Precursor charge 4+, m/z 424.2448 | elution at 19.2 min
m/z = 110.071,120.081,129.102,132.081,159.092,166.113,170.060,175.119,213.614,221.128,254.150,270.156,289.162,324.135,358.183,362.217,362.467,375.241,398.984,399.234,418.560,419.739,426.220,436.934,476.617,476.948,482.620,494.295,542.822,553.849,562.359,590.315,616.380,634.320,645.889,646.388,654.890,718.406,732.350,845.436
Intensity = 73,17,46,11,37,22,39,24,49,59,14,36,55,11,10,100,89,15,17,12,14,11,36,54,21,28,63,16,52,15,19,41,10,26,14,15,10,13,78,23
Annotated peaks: 110.071 imm. H | 120.081 imm. F | 166.113 y2^2 | 175.119 y1 | 221.128 a2 | 362.217 y12^4 | 362.467 y12^4 isotope | 375.241 y9^3 | 398.984 y13^4 | 399.234 y13^4 isotope | 419.739 precursor-H2O^4 | 436.934 y11^3 | 482.620 y12^3 | 562.359 y9^2 | 645.889 y11-H2O^2 | 646.388 y11-NH3^2 | 654.890 y11^2
Call: TFHGQPLRVLVDRR 0.90
Modifications: none
Formula: C75H124N26O19
Calculated monoisotopic mass: 1692.9536 Da
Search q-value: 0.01
Protein match: Proline--tRNA ligase (proS, B2UL92)
Protein's organism: Akkermansia muciniphila
Order not fixed by the main ion series: G4-Q5, P6-D12
Likely interfering peptide: FRPCIDLHGGR/3 at m/z 424.22, with 289.162 y3 | 426.220 y4 | 732.350 b6 | 845.436 b7

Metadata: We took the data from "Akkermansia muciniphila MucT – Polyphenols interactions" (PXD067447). The sample derives from Akkermansia muciniphila ATCC BAA-835. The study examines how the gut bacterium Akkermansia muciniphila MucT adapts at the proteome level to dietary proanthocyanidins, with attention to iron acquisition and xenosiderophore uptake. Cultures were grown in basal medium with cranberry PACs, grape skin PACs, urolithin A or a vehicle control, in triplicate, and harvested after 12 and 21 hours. Sample details: strain: MucT (ATCC BAA-835); material: cells; medium: basal medium; treatment: vehicle control; time: 21 h. enzyme=trypsin. MS instrument: Orbitrap Exploris 480 | fragmentation: HCD.